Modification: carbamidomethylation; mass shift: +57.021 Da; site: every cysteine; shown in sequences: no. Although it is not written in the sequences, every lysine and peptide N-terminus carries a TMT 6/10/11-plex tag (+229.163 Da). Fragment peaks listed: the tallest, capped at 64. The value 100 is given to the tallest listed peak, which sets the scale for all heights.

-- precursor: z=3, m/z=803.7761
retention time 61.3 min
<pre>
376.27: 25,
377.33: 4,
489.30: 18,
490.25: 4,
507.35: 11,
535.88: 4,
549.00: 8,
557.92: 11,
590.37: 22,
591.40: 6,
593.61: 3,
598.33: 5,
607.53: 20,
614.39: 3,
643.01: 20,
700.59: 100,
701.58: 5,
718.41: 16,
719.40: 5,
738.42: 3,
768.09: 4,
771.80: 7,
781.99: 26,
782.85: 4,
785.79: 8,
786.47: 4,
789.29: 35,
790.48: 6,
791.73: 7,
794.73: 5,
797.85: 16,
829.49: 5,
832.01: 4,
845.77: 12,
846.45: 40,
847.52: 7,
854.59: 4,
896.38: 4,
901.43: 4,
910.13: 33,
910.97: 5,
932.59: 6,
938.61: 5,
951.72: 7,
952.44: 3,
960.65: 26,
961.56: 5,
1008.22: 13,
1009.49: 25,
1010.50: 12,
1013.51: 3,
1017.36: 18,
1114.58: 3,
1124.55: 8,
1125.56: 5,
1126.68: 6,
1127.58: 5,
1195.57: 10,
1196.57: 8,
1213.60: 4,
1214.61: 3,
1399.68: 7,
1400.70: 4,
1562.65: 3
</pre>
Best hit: RVEAAQETVADYQQTIK with an M+1 precursor
Posterior probability: 0.80
Competing matches: RVEAAQETVADYQ[Deamidated]QTIK, probability 0.05
Deamidation and a 13C precursor both add about 1 Da.
Species: Homo sapiens | Precursor neutral mass: 2408.306 Da (M+1 peak)
Labelled peaks under the best match:
700.59	b11++
846.45	y5
910.13	b14++
781.99	b12++
960.65	b15++
1009.49	y6
376.27	y1
590.37	y3
643.01	b10++
607.53	b9++
1017.36	b16++
489.30	y2
718.41	y4
1008.22	b16-H2O++
845.77	b13++
1010.50	y6 M+1
557.92	b8++
507.35	b7++
1195.57	y8
1196.57	y8 M+1
549.00	b8-H2O++
1124.55	y7
847.52	y5 M+1
1399.68	b11
591.40	y3 M+1
829.49	y5-NH3
719.40	y4 M+1
1125.56	y7 M+1
490.25	y2 M+1
1213.60	b9
377.33	y1 M+1
1400.70	b11 M+1
738.42	b5-H2O
614.39	b3
1114.58	b8
1214.61	b9 M+1
1562.65	b12
1013.51	b7

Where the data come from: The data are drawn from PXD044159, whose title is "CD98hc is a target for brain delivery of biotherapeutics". The material is from Homo sapiens. The peptides come from proteins digested with trypsin. The fragmentation method was CID, and the measurements were made on Orbitrap Fusion. Fragment masses are of low resolution, good to about 0.5 m/z.